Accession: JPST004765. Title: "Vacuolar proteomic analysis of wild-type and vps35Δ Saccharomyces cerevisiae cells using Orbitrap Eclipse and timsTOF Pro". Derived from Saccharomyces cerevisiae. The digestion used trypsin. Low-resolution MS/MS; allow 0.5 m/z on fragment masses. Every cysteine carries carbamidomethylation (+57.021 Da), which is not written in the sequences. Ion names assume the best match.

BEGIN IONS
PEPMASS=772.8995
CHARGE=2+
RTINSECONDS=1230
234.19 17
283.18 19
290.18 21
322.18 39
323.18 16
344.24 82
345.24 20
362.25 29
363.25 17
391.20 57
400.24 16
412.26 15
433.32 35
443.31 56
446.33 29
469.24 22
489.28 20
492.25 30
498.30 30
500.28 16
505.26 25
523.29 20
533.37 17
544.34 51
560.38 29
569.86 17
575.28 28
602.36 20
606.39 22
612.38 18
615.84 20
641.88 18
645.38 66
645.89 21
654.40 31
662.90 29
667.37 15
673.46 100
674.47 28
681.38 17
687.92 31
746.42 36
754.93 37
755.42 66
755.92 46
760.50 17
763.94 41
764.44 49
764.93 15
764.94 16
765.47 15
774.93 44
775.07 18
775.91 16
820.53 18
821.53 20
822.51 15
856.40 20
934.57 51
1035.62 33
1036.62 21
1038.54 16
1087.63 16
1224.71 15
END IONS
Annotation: 234.19 y2; 446.33 y4; 560.38 y5; 673.46 y6; 820.53 y7; 934.57 y8; 1035.62 y9; 612.38 y11++; 662.90 y12++; 322.18 b3; 391.20 b4-H2O; 492.25 b5-H2O; 763.94 parent-H2O++; 674.47 y6 iso1; 1036.62 y9 iso1
Ranking: {"GYTSTTNFLNLVSK": "very high"}
Modifications: none
Precursor error: -2.4 ppm
Bonds covered: 9 of 13
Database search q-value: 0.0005
Source protein: Aminopeptidase 2, mitochondrial (APE2, P32454)
Species: Saccharomyces cerevisiae
Neutral mass: 1543.784 Da
Peptide ends: one end was not made by the enzyme